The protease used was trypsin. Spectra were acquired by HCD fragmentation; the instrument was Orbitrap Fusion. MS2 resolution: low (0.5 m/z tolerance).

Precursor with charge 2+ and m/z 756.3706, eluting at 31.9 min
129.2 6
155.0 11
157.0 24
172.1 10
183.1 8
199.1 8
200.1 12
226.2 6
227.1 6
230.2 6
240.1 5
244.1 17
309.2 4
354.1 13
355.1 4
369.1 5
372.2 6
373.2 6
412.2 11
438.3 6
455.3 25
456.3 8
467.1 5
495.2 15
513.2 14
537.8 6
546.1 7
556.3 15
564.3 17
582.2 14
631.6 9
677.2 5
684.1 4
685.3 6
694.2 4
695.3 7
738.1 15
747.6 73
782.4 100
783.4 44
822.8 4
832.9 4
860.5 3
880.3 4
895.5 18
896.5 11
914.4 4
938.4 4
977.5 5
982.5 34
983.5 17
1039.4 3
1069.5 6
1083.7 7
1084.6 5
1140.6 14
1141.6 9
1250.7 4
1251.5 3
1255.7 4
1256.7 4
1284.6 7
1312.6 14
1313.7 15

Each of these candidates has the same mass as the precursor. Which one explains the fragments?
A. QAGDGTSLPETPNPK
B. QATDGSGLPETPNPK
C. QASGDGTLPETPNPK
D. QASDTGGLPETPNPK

A, that is, QAGDGTSLPETPNPK. Count the b and y ions that match: 13 for A, 9 for B, 8 for C and 8 for D.

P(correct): 99%
Identified fragments:
244.1	y2
455.3	y4
556.3	y5
685.3	y6
782.4	y7
895.5	y8
982.5	y9
1140.6	y11
1255.7	y12
1312.6	y13
200.1	b2
372.2	b4
129.2	y1-18
226.2	y2-18
227.1	y2-17
438.3	y4-17
183.1	b2-17
240.1	b3-17
354.1	b4-18
412.2	b5-17
513.2	b6-17
938.4	b10-18
1039.4	b11-18
1250.7	b13-18
172.1	a2
747.6	parent-18(2+)
456.3	y4 iso1
783.4	y7 iso1
896.5	y8 iso1
983.5	y9 iso1
1141.6	y11 iso1
1256.7	y12 iso1